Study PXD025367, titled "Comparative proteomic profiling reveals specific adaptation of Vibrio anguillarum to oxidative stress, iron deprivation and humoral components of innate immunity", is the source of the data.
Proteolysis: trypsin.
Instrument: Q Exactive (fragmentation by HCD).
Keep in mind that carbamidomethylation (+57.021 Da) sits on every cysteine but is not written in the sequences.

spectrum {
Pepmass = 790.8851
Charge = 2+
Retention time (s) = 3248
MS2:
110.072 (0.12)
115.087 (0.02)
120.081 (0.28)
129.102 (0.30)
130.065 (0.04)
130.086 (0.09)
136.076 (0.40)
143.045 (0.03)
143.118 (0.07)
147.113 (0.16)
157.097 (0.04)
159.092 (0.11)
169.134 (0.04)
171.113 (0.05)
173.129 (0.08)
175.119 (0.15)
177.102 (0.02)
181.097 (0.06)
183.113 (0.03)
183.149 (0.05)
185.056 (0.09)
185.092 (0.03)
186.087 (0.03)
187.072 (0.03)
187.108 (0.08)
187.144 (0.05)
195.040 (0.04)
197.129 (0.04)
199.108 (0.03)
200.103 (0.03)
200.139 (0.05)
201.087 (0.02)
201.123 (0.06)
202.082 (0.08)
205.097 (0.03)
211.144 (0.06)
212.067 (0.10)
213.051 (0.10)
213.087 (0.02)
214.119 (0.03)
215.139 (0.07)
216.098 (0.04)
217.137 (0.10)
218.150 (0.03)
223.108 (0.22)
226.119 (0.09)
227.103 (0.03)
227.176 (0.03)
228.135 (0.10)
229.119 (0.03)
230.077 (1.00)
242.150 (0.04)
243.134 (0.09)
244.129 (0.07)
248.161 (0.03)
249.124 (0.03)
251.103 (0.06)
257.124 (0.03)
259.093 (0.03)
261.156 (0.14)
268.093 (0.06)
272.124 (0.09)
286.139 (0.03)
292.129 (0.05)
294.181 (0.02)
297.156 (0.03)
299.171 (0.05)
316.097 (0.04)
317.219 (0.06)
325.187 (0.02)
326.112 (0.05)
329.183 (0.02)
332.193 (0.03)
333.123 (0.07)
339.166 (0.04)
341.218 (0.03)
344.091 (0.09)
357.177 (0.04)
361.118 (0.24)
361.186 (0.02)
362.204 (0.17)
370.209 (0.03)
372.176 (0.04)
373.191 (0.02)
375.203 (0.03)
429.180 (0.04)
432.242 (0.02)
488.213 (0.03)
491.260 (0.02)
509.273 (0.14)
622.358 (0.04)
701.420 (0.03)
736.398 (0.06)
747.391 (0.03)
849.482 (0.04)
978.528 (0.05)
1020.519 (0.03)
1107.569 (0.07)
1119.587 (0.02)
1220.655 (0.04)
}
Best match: DNMLEELNLFTNK
Certainty: 99%
PTMs: none
Monoisotopic mass: 1579.7552 Da
Mass error: +0.3 ppm
Explained intensity: 53%
Cleavages seen: 11 of 12
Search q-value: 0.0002
Observed mass: 1579.756 Da
Ions assigned: 147.11: y1; 261.16: y2; 362.20: y3; 509.27: y4; 622.36: y5; 736.40: y6; 849.48: y7; 978.53: y8; 1107.57: y9; 1220.66: y10; 230.08: b2; 361.12: b3; 129.10: y1-H2O; 130.09: y1-NH3; 244.13: y2-NH3; 491.26: y4-H2O; 212.07: b2-H2O; 213.05: b2-NH3; 344.09: b3-NH3; 202.08: a2; 333.12: a3; 200.14: int(LN-CO); 215.14: int(LE-CO); 216.10: int(TN); 228.14: int(LN); 243.13: int(LE); 249.12: int(FT); 259.09: int(EE); 339.17: int(ELN-H2O); 341.22: int(LNL); 357.18: int(ELN); 372.18: int(LEE); 375.20: int(NLF); 120.08: immonium F